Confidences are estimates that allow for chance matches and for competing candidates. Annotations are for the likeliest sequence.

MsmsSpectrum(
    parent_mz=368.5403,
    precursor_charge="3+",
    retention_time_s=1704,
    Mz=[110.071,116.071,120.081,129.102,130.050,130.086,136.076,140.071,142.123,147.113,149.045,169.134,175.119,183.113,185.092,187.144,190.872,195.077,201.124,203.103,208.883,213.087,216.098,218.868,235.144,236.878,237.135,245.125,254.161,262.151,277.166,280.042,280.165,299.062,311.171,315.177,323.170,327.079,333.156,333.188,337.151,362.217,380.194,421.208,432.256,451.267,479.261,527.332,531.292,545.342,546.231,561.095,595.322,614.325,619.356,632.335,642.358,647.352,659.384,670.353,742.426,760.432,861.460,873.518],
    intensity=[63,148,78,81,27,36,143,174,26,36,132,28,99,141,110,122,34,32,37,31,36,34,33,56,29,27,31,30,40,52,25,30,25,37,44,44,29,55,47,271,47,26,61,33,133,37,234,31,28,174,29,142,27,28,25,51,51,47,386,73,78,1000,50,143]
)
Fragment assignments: 129.102 y1-H2O; 130.086 y1-NH3; 147.113 y1; 203.103 a2; 213.087 b2-H2O; 216.098 int. TN; 432.256 y3; 527.332 y4-H2O; 545.342 y4; 642.358 y5-NH3; 659.384 y5; 742.426 y6-H2O; 760.432 y6; 873.518 y7
Putative peptide: ETITNIREK
Confidence: secure
Molecular formula: C46H82N14O17
Calculated monoisotopic mass: 1102.5982 Da
Matched intensity: 41%
From protein: Anaphase-promoting complex subunit 1 (ANAPC1, Q9H1A4)
Residues: 415-423
Protein's organism: Homo sapiens
Order not fixed by the main ion series: E1-T2, R7-E8

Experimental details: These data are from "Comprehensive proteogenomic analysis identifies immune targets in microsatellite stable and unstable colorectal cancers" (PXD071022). The sample was taken from Homo sapiens. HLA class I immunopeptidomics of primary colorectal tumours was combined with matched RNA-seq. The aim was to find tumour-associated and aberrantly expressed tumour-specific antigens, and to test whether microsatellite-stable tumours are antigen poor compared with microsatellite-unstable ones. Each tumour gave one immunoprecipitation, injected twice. Conditions of this sample: material: primary tumor tissue (colon); clinical group: colorectal adenocarcinoma; extract: HLA class I peptides (W6/32 immunoprecipitation). The peptides were not produced by a protease digestion step. Spectra were acquired on Orbitrap Ascend.